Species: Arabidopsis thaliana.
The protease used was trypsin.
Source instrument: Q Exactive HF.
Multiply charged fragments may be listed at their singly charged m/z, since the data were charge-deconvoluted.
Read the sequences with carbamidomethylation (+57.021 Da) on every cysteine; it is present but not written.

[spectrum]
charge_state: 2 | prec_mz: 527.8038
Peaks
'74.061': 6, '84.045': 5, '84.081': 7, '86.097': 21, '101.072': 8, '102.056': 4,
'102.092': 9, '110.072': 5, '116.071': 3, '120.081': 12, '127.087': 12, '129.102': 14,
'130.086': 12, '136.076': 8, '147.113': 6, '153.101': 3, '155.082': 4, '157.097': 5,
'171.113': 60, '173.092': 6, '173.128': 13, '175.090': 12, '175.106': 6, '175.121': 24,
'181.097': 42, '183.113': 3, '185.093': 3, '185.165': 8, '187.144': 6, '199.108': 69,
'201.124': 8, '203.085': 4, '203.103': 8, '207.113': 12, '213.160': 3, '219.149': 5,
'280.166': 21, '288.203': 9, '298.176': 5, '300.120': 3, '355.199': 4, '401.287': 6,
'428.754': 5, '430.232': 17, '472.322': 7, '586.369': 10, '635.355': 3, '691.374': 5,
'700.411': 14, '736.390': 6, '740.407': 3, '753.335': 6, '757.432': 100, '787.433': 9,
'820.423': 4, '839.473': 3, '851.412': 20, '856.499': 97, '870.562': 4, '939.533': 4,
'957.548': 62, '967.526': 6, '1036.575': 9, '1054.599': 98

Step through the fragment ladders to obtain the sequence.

The precursor has m/z 527.8038 and charge 2+, which gives a neutral mass of 1053.593 Da.

The y series is read from the C-terminus and starts from water plus a proton (19.018):
y1 175.121: +156.103 = R
y2 288.203: +113.082 = L/I
y3 401.287: +113.084 = L/I
y4 472.322: +71.035 = A
y5 586.369: +114.047 = N
y6 700.411: +114.042 = N
y7 757.432: +57.021 = G
y8 856.499: +99.067 = V
y9 957.548: +101.049 = T
Taking the last y ion from MH+ leaves 97.05 = P

Beginning at a proton (1.007), read the b ions from the N-terminus:
b2 199.108: +198.101 = a mass that would fit P + T
b3 298.176: +99.068 = V
b4 355.199: +57.023 = G

Peptide: PTVGNNAIIR | calculated mass: 1053.593 Da. The masses do not tell L from I, so that choice is not read from the ladders.

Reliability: almost certain, 99%
Explained peaks: 757.43 = y7 | 1054.60 = p | 856.50 = y8 | 199.11 = b2 | 957.55 = y9 | 171.11 = a2 | 181.10 = b2-H2O | 175.12 = y1 | 280.17 = b3-H2O | 86.10 = L/I immonium | 700.41 = y6 | 129.10 = internal VG-CO | 173.13 = internal TV-CO | 586.37 = y5 | 288.20 = y2 | 201.12 = internal TV | 472.32 = y4 | 401.29 = y3 | 74.06 = T immonium | 298.18 = b3 | 157.10 = internal VG | 428.75 = y8++ | 355.20 = b4 | 939.53 = y9-H2O | 183.11 = internal TV-H2O | 839.47 = y8-NH3 | 740.41 = y7-NH3